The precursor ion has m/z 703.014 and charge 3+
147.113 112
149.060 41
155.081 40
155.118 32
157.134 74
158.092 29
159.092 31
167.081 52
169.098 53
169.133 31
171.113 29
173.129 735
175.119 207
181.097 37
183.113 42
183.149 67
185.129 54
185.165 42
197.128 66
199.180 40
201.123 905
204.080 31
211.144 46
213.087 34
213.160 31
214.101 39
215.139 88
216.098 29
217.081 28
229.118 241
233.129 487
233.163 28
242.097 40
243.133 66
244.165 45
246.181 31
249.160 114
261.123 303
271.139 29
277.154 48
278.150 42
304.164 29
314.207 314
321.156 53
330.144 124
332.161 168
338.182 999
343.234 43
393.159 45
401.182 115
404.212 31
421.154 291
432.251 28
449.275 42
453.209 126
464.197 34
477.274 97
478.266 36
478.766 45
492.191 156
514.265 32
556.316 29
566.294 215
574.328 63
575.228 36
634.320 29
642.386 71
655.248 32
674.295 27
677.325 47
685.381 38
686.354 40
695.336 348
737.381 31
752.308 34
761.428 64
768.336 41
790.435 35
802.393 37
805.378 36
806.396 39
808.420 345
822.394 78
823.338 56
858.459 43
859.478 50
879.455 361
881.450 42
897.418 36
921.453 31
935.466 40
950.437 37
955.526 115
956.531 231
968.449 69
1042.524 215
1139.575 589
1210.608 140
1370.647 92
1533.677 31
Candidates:
1) TVLYPYC[Carbamidomethyl]APYALELDYR | 99%
Elemental formula: C99H143N21O28S
Monoisotopic mass: 2106.0132 Da
Cleavages seen: 15 of 16
Source protein: 2',5'-phosphodiesterase 12 (PDE12, Q6L8Q7)
Position in protein: 315-331
Taxon: Homo sapiens
Measured neutral mass: 2106.020 Da
Annotation: 175.12 y1; 338.18 y2; 453.21 y3; 566.29 y4; 695.34 y5; 808.42 y6; 879.46 y7; 1042.52 y8; 1139.58 y9; 1210.61 y10; 1370.65 y11; 201.12 b2; 314.21 b3; 477.27 b4; 574.33 b5; 737.38 b6; 897.42 b7; 968.45 b8; 158.09 y1-NH3; 321.16 y2-NH3; 677.33 y5-H2O; 183.11 b2-H2O; 556.32 b5-H2O; 950.44 b8-H2O; 173.13 a2; 449.28 a4; 157.13 internal AL-CO; 169.10 internal AP; 185.13 internal AL; 185.17 internal VL-CO; 213.16 internal VL; 215.14 internal LE-CO; 229.12 internal LD; 233.13 internal YP-CO; 243.13 internal LE; 249.16 internal LY-CO; 261.12 internal YP; 277.15 internal LY; 332.16 internal APY; 421.15 internal PYC[Carbamidomethyl]; 492.19 internal PYC[Carbamidomethyl]A; 752.31 internal PYC[Carbamidomethyl]APY

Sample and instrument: organism=Homo sapiens. Conditions of this sample: material: cell line; strain: JHOS4. Proteins were digested with trypsin. The spectra were recorded with HCD fragmentation.